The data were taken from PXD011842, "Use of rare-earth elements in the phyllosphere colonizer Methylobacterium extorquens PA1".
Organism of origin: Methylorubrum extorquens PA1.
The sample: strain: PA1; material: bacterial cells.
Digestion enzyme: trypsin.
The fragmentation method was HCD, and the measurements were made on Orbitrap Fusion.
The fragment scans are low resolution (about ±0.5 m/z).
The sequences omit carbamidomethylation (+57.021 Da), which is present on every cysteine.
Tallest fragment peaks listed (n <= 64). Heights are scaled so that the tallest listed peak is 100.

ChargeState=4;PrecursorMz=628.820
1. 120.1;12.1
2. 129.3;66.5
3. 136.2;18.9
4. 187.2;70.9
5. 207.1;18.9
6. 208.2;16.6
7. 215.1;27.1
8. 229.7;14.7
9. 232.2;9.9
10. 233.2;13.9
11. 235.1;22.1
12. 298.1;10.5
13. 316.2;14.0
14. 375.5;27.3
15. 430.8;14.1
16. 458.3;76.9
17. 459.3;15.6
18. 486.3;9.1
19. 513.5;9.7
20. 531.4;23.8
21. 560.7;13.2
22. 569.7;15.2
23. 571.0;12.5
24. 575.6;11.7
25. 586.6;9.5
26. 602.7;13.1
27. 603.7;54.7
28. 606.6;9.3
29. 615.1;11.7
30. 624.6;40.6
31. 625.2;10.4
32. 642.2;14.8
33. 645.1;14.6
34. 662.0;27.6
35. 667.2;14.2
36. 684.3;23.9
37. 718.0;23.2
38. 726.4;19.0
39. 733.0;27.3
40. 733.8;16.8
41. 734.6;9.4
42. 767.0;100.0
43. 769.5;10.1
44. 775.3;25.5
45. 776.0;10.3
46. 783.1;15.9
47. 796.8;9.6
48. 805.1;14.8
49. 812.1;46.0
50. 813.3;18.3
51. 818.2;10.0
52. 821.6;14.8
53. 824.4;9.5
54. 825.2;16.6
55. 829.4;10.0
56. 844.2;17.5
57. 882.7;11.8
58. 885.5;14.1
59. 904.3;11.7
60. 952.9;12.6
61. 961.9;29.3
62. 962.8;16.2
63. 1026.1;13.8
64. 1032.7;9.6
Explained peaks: 232.2 (y2 +GR) | 458.3 (y4 +PE) | 662.0 (y11²⁺) | 726.4 (y12²⁺ +E) | 783.1 (y13²⁺ +L) | 904.3 (y16²⁺ +GGK) | 961.9 (y17²⁺ +N(deam)) | 684.3 (y18³⁺ +K) | 767.0 (y20³⁺ +TF) | 215.1 (b2 +TL) | 316.2 (b3 +T) | 531.4 (b10²⁺) | 818.2 (b15²⁺) | 882.7 (b16²⁺ +E) | 187.2 (a2) | 624.6 (parent-H2O⁴⁺) | 120.1 (imm(F)) | 136.2 (imm(Y)) | 459.3 (y4 M+1)
Candidates:
1. TLTFKN(deam)GGKLEESLDEYKPEGR, probability 0.85
Modified residues: deamidation on N6 | Share of listed intensity explained: 42% | From protein: MxaD protein (mxaD, Q49142) | Organism: Methylorubrum extorquens